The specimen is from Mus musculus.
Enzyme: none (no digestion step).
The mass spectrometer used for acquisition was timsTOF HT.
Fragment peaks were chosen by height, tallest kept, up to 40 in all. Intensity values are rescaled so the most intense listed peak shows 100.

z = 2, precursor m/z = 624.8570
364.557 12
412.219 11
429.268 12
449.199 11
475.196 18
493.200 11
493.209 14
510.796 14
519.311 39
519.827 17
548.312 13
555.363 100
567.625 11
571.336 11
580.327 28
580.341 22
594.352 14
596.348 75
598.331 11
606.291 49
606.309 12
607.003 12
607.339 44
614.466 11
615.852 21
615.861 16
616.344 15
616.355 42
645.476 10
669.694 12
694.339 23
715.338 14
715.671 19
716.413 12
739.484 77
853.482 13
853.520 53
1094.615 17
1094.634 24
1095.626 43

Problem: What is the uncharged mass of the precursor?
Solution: By the relation M = (m/z − 1.00728) × 2, M is 1247.699 Da.

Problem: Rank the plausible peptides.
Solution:
1. GPGPSNLAPRVLA [near certain, 99%]

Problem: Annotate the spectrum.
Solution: 412.219 = internal PSNL, 493.200 = b6-NH3+, 510.796 = y10-NH3++, 519.311 = y10++, 555.363 = y5+, 571.336 = b12-H2O++, 580.327 = b12++, 596.348 = y12++, 606.291 = b7-NH3+, 615.852 = precursor-H2O++, 616.344 = precursor-NH3++, 739.484 = y7+, 853.520 = y8+, 1094.634 = y11+